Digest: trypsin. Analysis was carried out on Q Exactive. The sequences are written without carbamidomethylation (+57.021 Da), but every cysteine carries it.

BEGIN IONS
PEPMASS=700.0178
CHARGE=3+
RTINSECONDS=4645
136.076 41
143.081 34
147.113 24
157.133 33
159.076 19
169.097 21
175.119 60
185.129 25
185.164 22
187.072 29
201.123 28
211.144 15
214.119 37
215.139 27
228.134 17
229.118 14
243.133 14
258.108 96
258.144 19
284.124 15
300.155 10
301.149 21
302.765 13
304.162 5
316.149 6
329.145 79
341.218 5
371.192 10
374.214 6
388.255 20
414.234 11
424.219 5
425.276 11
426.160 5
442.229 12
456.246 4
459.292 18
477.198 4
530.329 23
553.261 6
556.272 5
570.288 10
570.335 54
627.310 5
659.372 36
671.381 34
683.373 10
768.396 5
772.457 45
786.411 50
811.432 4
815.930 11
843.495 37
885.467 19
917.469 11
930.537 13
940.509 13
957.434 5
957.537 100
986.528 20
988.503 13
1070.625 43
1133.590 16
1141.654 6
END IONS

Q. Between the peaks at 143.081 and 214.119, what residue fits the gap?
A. gap=71.038; residue=alanine (A); residue mass=71.037

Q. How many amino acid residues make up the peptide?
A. It contains 21 residues.

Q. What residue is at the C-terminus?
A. The residue is arginine (R).

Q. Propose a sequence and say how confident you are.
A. AAAAGFDTLM(ox)FTVDTPVAGAR (99%)

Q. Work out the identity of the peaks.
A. 143.081: b2, 175.119: y1, 214.119: b3, 228.134: internal VAG, 316.149: internal TVD, 374.214: y4, 477.198: internal DTLM(ox), 570.335: y6, 671.381: y7, 768.396: y8-H2O, 786.411: y8, 986.528: y10, 1133.590: y11

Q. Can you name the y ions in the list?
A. y1, y4, y6, y7, y8, y10 and y11.

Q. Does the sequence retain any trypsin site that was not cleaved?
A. Count: 0.